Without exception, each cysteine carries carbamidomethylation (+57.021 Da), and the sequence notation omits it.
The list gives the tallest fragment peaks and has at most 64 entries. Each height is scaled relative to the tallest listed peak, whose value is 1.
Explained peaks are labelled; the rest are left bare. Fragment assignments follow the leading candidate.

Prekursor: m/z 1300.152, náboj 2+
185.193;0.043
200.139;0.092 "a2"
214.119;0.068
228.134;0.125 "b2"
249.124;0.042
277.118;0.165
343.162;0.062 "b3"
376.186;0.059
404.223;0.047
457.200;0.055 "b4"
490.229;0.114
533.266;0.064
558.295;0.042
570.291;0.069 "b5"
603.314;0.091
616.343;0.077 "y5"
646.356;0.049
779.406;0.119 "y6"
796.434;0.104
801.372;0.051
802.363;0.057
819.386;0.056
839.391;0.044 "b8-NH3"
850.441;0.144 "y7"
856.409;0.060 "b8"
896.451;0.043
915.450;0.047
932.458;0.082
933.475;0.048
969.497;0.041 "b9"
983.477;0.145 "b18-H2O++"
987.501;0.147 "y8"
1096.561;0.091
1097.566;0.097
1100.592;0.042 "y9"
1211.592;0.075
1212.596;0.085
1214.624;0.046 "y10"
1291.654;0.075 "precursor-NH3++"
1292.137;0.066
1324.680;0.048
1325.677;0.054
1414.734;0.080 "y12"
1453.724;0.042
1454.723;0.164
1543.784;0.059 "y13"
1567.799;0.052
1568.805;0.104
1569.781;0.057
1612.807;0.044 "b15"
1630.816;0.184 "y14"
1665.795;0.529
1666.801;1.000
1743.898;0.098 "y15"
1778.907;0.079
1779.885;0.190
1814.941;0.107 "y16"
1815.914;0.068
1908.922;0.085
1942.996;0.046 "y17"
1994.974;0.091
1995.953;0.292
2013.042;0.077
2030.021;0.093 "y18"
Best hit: NLDNLSQALSELSNLHAYNLRVD - confident, 99%
Modifications: none; Calculated mass: 2598.3038 Da; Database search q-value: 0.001; Taxon: Taeniopygia guttata

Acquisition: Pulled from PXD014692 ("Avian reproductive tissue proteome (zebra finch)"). Sample from Taeniopygia guttata. Sample conditions: run type: fraction series; extract: RIPA buffer protein extract, SDS-PAGE in-gel tryptic digest. The proteins were cleaved with trypsin. For these measurements the instrument was Q Exactive and fragmentation was done by HCD.